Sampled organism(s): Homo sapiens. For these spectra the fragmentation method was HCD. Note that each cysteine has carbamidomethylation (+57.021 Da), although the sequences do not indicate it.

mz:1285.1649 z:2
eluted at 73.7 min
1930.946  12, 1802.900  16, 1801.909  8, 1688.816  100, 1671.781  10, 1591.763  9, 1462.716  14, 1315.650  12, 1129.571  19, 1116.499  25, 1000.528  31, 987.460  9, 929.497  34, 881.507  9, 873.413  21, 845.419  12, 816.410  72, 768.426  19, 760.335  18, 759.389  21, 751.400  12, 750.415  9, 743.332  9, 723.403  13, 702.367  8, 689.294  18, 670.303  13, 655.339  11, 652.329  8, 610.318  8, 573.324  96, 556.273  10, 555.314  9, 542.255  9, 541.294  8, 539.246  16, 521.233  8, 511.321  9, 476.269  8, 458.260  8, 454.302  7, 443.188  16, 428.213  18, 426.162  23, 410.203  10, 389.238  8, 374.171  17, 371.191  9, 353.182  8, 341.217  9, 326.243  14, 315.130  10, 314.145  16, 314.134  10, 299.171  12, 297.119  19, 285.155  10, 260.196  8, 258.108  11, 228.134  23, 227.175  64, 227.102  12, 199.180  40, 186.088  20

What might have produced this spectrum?
LLVQGQELPEFWEALGGEPSEIK - 99%

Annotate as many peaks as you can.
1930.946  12 y17, 1802.900  16 y16+i, 1801.909  8 y16, 1688.816  100 y15, 1671.781  10 y15-17, 1591.763  9 y14, 1462.716  14 y13, 1315.650  12 y12, 1129.571  19 y11, 1116.499  25 n/a, 1000.528  31 y10, 987.460  9 n/a, 929.497  34 y9, 881.507  9 b8, 873.413  21 n/a, 845.419  12 n/a, 816.410  72 y8, 768.426  19 b7, 760.335  18 internal-PEFWEA, 759.389  21 y7, 751.400  12 b7-17, 750.415  9 b7-18, 743.332  9 n/a, 723.403  13 n/a, 702.367  8 y6, 689.294  18 internal-PEFWE, 670.303  13 n/a, 655.339  11 n/a, 652.329  8 n/a, 610.318  8 n/a, 573.324  96 y5, 556.273  10 n/a, 555.314  9 y5-18, 542.255  9 n/a, 541.294  8 n/a, 539.246  16 n/a, 521.233  8 n/a, 511.321  9 b5, 476.269  8 y4, 458.260  8 y4-18, 454.302  7 b4, 443.188  16 internal-QGQE, 428.213  18 internal-GQEL, 426.162  23 n/a, 410.203  10 n/a, 389.238  8 y3, 374.171  17 internal-PEF, 371.191  9 internal-QEL, 353.182  8 internal-QEL-18, 341.217  9 internal-LVQ, 326.243  14 b3, 315.130  10 internal-GQE, 314.145  16 internal-QGQ, 314.134  10 internal-EPS, 299.171  12 internal-ALGG, 297.119  19 internal-GQE-18, 285.155  10 internal-VQG, 260.196  8 y2, 258.108  11 internal-QE, 228.134  23 internal-VQ, 227.175  64 b2, 227.102  12 internal-PE, 199.180  40 a2, 186.088  20 internal-QG

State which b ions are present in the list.
b2, b3, b4, b5, b7 and b8.